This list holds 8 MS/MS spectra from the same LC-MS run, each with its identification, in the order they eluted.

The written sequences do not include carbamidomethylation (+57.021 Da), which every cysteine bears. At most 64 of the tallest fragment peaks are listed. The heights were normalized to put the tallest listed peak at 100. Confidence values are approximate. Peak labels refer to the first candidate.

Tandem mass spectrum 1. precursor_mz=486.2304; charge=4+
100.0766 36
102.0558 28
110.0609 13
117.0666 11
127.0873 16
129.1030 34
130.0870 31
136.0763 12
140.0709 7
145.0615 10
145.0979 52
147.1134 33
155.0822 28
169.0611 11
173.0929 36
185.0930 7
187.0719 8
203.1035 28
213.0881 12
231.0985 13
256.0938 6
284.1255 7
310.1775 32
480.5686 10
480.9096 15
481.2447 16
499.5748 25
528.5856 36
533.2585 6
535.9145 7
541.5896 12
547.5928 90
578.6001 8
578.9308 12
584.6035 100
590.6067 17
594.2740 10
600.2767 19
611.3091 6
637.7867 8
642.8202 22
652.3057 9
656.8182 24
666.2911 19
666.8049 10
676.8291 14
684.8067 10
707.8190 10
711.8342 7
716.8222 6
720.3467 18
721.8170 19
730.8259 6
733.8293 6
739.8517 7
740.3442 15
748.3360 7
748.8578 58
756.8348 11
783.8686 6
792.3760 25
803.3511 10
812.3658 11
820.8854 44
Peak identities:
m/z 147.1134: y1 +K
m/z 310.1775: y2 +Y
m/z 533.2585: y11^2
m/z 611.3091: y12^2 +R
m/z 676.8291: y13^2 +M
m/z 720.3467: y14^2 +S
m/z 480.5686: y14^3
m/z 748.8578: y15^2 +G
m/z 499.5748: y15^3
m/z 792.3760: y16^2 +S
m/z 528.5856: y16^3
m/z 820.8854: y17^2 +G
m/z 547.5928: y17^3
m/z 590.6067: y18^3 +E
m/z 173.0929: b2 +AT
m/z 129.1030: y1-H2O
m/z 130.0870: y1-NH3
m/z 711.8342: y14-NH3^2
m/z 739.8517: y15-H2O^2
m/z 740.3442: y15-NH3^2
m/z 783.8686: y16-NH3^2
m/z 812.3658: y17-NH3^2
m/z 155.0822: b2-H2O
m/z 284.1255: b3-H2O
m/z 145.0979: a2
m/z 117.0666: int GS-CO
m/z 145.0615: int GS
m/z 169.0611: int EG-H2O
m/z 187.0719: int EG
m/z 203.1035: int TE-CO
m/z 213.0881: int TE-H2O
m/z 231.0985: int TE
m/z 102.0558: Imm-E
m/z 136.0763: Imm-Y
Match: ATEGSGSMRGGGGGNAREYK (prob. 0.99)
Theoretical neutral mass: 1940.8759 Da
Mass error: +8.5 ppm
Taxon: Homo sapiens
Observed mass: 1940.892 Da

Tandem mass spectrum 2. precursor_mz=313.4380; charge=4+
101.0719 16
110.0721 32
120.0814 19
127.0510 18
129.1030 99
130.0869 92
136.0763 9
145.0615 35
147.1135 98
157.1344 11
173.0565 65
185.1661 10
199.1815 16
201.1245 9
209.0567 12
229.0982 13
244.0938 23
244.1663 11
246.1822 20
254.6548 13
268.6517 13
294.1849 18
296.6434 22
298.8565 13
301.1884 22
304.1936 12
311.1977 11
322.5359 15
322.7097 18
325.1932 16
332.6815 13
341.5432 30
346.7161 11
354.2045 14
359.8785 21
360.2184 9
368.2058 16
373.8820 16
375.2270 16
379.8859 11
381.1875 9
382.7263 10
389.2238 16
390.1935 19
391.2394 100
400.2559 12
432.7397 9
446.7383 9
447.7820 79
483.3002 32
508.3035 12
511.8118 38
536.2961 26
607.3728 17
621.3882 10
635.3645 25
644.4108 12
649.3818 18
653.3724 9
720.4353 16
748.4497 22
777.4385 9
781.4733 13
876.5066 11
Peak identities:
m/z 147.1135: y1 +K
m/z 246.1822: y2 +V
m/z 644.4108: y5 +REL
m/z 322.7097: y5^2
m/z 781.4733: y6 +H
m/z 391.2394: y6^2
m/z 447.7820: y7^2 +L
m/z 298.8565: y7^3
m/z 483.3002: y8^2 +A
m/z 322.5359: y8^3
m/z 511.8118: y9^2 +G
m/z 341.5432: y9^3
m/z 379.8859: y10^3 +D
m/z 446.7383: b8^2
m/z 129.1030: y1-H2O
m/z 130.0869: y1-NH3
m/z 382.7263: y6-NH3^2
m/z 201.1245: a2
m/z 145.0615: int DG-CO
m/z 173.0565: int DG
m/z 244.0938: int DGA
m/z 536.2961: int LHRE
m/z 110.0721: Imm-H
Match: IDGALHRELVK (prob. 0.99)
Theoretical neutral mass: 1249.7143 Da
Mass error: +6.9 ppm
Taxon: Homo sapiens
Observed mass: 1249.723 Da

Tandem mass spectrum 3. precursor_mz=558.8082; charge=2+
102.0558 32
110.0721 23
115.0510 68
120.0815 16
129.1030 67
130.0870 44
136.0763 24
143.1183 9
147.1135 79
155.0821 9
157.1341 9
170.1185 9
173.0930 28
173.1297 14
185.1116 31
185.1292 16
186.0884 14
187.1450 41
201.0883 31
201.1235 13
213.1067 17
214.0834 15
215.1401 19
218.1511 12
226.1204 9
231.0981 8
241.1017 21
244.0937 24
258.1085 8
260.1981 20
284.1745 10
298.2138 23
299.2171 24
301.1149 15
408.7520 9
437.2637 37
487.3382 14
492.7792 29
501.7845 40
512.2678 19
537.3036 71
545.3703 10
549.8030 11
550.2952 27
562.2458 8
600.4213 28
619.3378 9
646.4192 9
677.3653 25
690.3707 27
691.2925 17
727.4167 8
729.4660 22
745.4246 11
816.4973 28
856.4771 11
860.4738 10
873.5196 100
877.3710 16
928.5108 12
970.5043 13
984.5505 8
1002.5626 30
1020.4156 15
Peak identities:
m/z 147.1135: y1 +K
m/z 218.1511: y2 +A
m/z 487.3382: y4 +RL
m/z 600.4213: y5 +I
m/z 729.4660: y6 +E
m/z 816.4973: y7 +S
m/z 408.7520: y7^2
m/z 873.5196: y8 +G
m/z 437.2637: y8^2
m/z 1002.5626: y9 +E
m/z 501.7845: y9^2
m/z 115.0510: b1 +(carb)-A
m/z 244.0937: b2 +E
m/z 301.1149: b3 +G
m/z 970.5043: b9
m/z 129.1030: y1-H2O
m/z 130.0870: y1-NH3
m/z 201.1235: y2-NH3
m/z 984.5505: y9-H2O
m/z 492.7792: y9-H2O^2
m/z 549.8030: prec-H2O^2
m/z 550.2952: prec-NH3^2
m/z 157.1341: int LA-CO
m/z 185.1292: int LA
m/z 102.0558: Imm-E
Match: (carb)-AEGSEIRLAK (prob. 0.99)
Theoretical neutral mass: 1115.5935 Da
Mass error: +7.5 ppm
Taxon: Homo sapiens
Observed mass: 1115.602 Da

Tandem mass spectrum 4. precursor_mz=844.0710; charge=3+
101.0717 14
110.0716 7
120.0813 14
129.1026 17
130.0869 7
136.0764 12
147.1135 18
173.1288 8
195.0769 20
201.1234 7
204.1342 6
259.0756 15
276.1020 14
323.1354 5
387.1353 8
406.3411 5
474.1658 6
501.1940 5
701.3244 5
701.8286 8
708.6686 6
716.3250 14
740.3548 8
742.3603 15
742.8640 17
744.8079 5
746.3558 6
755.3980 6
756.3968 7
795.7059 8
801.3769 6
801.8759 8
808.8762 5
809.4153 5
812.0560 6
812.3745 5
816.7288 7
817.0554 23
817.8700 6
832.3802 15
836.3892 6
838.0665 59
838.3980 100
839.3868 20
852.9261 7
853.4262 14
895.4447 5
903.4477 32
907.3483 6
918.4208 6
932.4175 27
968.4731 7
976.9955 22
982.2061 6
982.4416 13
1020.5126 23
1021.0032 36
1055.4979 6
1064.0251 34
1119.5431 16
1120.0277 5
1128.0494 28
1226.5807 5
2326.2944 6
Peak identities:
m/z 147.1135: y1 +K
m/z 809.4153: y13^2
m/z 852.9261: y14^2 +S
m/z 903.4477: y15^2 +T
m/z 976.9955: y16^2 +F
m/z 1020.5126: y17^2 +S
m/z 1064.0251: y18^2 +S
m/z 1128.0494: y19^2 +Q
m/z 801.3769: y20^3 +M(ox)
m/z 276.1020: b2 +QM(ox)
m/z 129.1026: y1-H2O
m/z 130.0869: y1-NH3
m/z 968.4731: y16-NH3^2
m/z 1055.4979: y18-NH3^2
m/z 1119.5431: y19-NH3^2
m/z 259.0756: b2-NH3
m/z 387.1353: b3-NH3
m/z 474.1658: b4-NH3
m/z 101.0717: a1
m/z 838.0665: prec-H2O^3
m/z 838.3980: prec-NH3^3
m/z 120.0813: Imm-F
m/z 853.4262: y14^2 M+1
Match: QM(ox)QSSFTSSEQELERLRSENK (prob. 0.90)
Theoretical neutral mass: 2529.1765 Da
Mass error: +5.8 ppm
Taxon: Homo sapiens
Observed mass: 2529.191 Da

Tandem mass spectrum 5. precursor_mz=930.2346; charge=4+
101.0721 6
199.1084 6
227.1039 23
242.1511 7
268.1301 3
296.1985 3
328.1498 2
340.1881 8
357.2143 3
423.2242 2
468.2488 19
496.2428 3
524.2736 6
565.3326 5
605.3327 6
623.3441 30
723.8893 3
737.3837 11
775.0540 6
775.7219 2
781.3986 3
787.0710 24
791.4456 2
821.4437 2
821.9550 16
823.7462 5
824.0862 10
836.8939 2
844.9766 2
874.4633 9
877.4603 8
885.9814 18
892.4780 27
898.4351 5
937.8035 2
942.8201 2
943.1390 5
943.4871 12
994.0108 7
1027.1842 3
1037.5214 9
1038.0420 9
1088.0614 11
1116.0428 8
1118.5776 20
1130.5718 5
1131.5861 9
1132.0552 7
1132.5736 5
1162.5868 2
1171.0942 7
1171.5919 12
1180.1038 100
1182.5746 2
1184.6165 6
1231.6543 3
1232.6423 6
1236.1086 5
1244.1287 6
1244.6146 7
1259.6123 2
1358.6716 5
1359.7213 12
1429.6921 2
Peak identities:
m/z 565.3326: y10^2
m/z 723.8893: y13^2 +TSE
m/z 821.9550: y15^2 +PV
m/z 885.9814: y16^2 +Q
m/z 943.4871: y17^2 +D
m/z 994.0108: y18^2 +T
m/z 1037.5214: y19^2 +S
m/z 1088.0614: y20^2 +T
m/z 1131.5861: y21^2 +S
m/z 1180.1038: y22^2 +P
m/z 787.0710: y22^3
m/z 1244.1287: y23^2 +Q
m/z 942.8201: y26^3 +PEL
m/z 199.1084: b2 +TP
m/z 328.1498: b3 +E
m/z 524.2736: b5 +PV
m/z 623.3441: b6 +V
m/z 821.4437: b8 +PT
m/z 892.4780: b9 +A
m/z 1118.5776: b11 +PE
m/z 1231.6543: b12 +L
m/z 1359.7213: b13 +Q
m/z 877.4603: y16-NH3^2
m/z 1171.0942: y22-H2O^2
m/z 1171.5919: y22-NH3^2
m/z 605.3327: b6-H2O
m/z 874.4633: b9-H2O
m/z 227.1039: int PE
m/z 242.1511: int LQ
m/z 296.1985: int PVV
m/z 340.1881: int PEL
m/z 423.2242: int PEPV
m/z 468.2488: int PELQ
m/z 496.2428: int PTAPE
m/z 101.0721: Imm-Q
Match: TPEPVVPTAPELQPSTSTDQPVTSEPTSQVTRGRK (prob. 0.99)
Theoretical neutral mass: 3716.8857 Da
Mass error: +6.3 ppm
Taxon: Homo sapiens
Observed mass: 3716.909 Da

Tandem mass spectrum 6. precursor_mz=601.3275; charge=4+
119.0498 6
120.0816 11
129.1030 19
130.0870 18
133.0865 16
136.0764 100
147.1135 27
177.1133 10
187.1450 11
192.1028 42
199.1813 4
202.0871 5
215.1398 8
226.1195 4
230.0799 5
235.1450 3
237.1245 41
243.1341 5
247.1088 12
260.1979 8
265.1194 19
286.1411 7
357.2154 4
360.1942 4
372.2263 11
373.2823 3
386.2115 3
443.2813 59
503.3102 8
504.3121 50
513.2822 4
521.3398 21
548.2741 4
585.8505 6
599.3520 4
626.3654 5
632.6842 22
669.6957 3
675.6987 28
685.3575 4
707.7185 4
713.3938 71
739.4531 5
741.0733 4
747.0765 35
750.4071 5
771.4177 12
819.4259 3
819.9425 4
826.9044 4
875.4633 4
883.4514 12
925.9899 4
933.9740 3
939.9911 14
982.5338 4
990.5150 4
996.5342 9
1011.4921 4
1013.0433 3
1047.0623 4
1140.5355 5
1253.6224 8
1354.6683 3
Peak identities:
m/z 147.1135: y1 +K
m/z 260.1979: y2 +L
m/z 373.2823: y3 +L
m/z 187.1450: y3^2
m/z 443.2813: y7^2
m/z 585.8505: y10^2 +GID
m/z 771.4177: y13^2 +NQE
m/z 819.9425: y14^2 +P
m/z 632.6842: y16^3 +TR
m/z 1013.0433: y17^2 +E
m/z 675.6987: y17^3
m/z 713.3938: y18^3 +L
m/z 747.0765: y19^3 +T
m/z 265.1194: b2 +YT
m/z 129.1030: y1-H2O
m/z 130.0870: y1-NH3
m/z 247.1088: b2-H2O
m/z 360.1942: b3-H2O
m/z 237.1245: a2
m/z 215.1398: int TL
m/z 243.1341: int LE
m/z 286.1411: int GID
m/z 513.2822: int VRQE
m/z 136.0764: Imm-Y
Match: YTLETRPNQEGIDVRQELLK (prob. 0.99)
Theoretical neutral mass: 2401.2601 Da
Mass error: +8.6 ppm
Taxon: Homo sapiens
Observed mass: 2401.281 Da

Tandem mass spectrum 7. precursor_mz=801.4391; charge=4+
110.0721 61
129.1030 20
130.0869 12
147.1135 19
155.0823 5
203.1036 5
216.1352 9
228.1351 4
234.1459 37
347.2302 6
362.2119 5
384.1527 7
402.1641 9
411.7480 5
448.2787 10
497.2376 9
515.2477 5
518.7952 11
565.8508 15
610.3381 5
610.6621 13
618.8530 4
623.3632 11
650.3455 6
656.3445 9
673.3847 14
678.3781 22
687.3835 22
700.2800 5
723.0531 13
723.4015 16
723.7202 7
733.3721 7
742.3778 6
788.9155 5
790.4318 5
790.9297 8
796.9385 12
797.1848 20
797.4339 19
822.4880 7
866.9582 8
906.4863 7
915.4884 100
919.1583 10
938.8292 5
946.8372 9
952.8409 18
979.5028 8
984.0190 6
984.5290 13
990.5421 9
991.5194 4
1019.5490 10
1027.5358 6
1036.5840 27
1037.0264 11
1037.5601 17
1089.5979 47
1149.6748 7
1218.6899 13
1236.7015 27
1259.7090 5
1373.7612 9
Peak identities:
m/z 147.1135: y1 +K
m/z 234.1459: y2 +S
m/z 347.2302: y3 +I
m/z 448.2787: y4 +T
m/z 565.8508: y10^2
m/z 623.3632: y11^2 +D
m/z 788.9155: y14^2 +SED
m/z 866.9582: y16^2 +GV
m/z 915.4884: y17^2 +P
m/z 610.6621: y17^3
m/z 984.0190: y18^2 +H
m/z 656.3445: y18^3
m/z 1027.5358: y19^2 +S
m/z 723.0531: y20^3 +L
m/z 610.3381: b5
m/z 362.2119: b6^2 +I
m/z 822.4880: b7 +V
m/z 411.7480: b7^2
m/z 1036.5840: b9 +VD
m/z 518.7952: b9^2
m/z 1149.6748: b10 +L
m/z 1236.7015: b11 +S
m/z 618.8530: b11^2
m/z 1373.7612: b12 +H
m/z 687.3835: b12^2
m/z 979.5028: b18^2
m/z 1037.0264: b19^2 +D
m/z 919.1583: b25^3
m/z 952.8409: b26^3 +T
m/z 990.5421: b27^3 +I
m/z 1019.5490: b28^3 +S
m/z 129.1030: y1-H2O
m/z 130.0869: y1-NH3
m/z 216.1352: y2-H2O
m/z 906.4863: y17-H2O^2
m/z 1218.6899: b11-H2O
m/z 678.3781: b12-H2O^2
m/z 796.9385: prec-H2O^4
m/z 797.1848: prec-NH3^4
m/z 155.0823: int PG
m/z 228.1351: int QV
m/z 110.0721: Imm-H
m/z 797.4339: prec-NH3^4 M+1
m/z 984.5290: y18^2 M+1
Match: VPREQIVVDLSHPGVSEDDQVSRLVTISK (prob. 0.99)
Theoretical neutral mass: 3201.6994 Da
Mass error: +8.7 ppm
Taxon: Homo sapiens
Observed mass: 3201.727 Da

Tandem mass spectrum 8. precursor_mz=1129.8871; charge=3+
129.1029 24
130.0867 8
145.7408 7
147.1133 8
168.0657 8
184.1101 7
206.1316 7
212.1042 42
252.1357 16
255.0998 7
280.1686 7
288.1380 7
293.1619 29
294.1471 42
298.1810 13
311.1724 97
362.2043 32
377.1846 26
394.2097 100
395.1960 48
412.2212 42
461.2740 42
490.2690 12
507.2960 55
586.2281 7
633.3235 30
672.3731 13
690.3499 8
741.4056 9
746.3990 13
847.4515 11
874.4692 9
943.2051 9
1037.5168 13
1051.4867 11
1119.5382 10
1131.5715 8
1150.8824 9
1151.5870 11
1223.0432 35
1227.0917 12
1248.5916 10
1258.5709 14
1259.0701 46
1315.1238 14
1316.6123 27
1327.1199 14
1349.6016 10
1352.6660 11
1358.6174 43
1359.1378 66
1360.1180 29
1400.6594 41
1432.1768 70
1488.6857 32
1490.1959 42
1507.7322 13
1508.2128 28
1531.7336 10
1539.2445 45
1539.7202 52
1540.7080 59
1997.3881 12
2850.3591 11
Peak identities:
m/z 147.1133: y1 +K
m/z 362.2043: y3 +SQ
m/z 461.2740: y4 +V
m/z 633.3235: y6 +GD
m/z 746.3990: y7 +L
m/z 874.4692: y8 +Q
m/z 1037.5168: y9 +Y
m/z 1352.6660: y12 +SEV
m/z 1223.0432: y21^2
m/z 1258.5709: y22^2 +A
m/z 1315.1238: y23^2 +L
m/z 1358.6174: y24^2 +S
m/z 1432.1768: y25^2 +F
m/z 1488.6857: y26^2 +I
m/z 1539.2445: y27^2 +T
m/z 212.1042: b2 +NP
m/z 311.1724: b3 +V
m/z 412.2212: b4 +T
m/z 672.3731: b6 +IF
m/z 129.1029: y1-H2O
m/z 130.0867: y1-NH3
m/z 1248.5916: y11-NH3
m/z 1349.6016: y24-H2O^2
m/z 293.1619: b3-H2O
m/z 294.1471: b3-NH3
m/z 394.2097: b4-H2O
m/z 395.1960: b4-NH3
m/z 507.2960: b5-H2O
m/z 741.4056: b7-H2O
m/z 184.1101: a2
Match: NPVTIFSLATNEM(ox)WRSGDSEVYQLGDVSQK (prob. 0.99)
Theoretical neutral mass: 3386.6089 Da
Mass error: +9.0 ppm
Taxon: Homo sapiens
Observed mass: 3386.639 Da

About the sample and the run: The sample is from Homo sapiens. Protease: trypsin. MS/MS fragmentation: HCD.